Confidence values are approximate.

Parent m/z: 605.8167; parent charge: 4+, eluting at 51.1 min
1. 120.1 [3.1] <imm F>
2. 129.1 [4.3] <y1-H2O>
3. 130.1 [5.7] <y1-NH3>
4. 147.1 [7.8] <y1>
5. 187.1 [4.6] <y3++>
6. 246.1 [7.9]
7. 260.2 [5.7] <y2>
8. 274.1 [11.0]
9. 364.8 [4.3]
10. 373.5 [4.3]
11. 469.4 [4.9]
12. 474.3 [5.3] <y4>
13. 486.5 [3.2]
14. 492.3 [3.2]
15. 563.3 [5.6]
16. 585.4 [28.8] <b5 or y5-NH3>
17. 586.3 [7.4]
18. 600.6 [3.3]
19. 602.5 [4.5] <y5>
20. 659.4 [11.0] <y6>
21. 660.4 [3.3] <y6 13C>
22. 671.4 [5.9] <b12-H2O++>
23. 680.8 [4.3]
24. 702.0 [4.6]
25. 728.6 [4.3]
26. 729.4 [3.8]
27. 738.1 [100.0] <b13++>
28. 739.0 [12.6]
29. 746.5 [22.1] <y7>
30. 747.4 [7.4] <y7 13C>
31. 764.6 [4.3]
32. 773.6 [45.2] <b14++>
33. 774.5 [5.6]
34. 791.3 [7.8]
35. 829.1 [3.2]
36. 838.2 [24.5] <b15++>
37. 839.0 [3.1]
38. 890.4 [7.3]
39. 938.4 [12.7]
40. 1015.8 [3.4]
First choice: LAREDPSFRVTSDAESGQTIIK, probability 99%
PTMs: none; Precursor error: +1.4 ppm; Explained intensity: 69%; Cleavages seen: 9 of 21; From protein: Elongation factor G (fusA, A0A147J999); Observed mass: 2419.238 Da; Order not shown by the fragments: L1-D13

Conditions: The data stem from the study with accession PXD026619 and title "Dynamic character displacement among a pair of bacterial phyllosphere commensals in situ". Organisms in this study: Rhizobium sp. Leaf68 and Sphingomonas sp. Leaf257. Protein cleavage by trypsin. MS instrument: Orbitrap Fusion | fragmentation: HCD. Expect fragment mass errors of up to 0.5 m/z.